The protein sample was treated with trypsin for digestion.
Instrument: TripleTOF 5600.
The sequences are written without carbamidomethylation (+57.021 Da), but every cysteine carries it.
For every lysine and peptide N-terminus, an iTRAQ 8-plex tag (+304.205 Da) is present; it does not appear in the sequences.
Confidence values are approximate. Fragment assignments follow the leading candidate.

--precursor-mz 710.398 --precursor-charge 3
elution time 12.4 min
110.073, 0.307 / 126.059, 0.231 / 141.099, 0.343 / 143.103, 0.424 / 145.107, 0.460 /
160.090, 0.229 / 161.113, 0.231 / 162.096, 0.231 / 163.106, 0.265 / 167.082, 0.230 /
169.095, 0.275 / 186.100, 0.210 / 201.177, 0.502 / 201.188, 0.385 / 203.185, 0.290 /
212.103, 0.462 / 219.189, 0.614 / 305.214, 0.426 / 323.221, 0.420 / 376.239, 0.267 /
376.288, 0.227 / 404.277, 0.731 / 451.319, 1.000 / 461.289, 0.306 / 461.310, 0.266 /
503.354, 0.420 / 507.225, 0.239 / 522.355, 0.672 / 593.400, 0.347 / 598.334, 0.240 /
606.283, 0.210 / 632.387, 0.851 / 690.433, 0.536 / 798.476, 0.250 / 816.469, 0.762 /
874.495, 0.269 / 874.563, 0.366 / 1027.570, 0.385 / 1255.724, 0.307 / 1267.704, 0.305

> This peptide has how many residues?
15 residues.

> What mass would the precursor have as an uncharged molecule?
Applying (m/z − 1.00728) × 3 yields 2128.172 Da.

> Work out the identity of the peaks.
y1	451.319
y2	522.355
y3	593.400
y4	690.433
b1	404.277
b2	503.354
b3	632.387
b5	816.469
b7	1027.570
b5-H2O	798.476
a1	376.288
intact tag	305.214

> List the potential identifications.
  VVEPSPNVEPSPAAK - 0.99

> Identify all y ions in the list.
y1, y2, y3 and y4.

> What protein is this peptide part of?
allene-oxide cyclase (Ahy_B05g076496, A0A444Z3D7), residues 183 to 197.

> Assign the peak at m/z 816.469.
The signal at m/z 816.469 corresponds to b5, namely the first 5 residues (VVEPS), charge 1+.

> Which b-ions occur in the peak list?
b1, b2, b3, b5 and b7.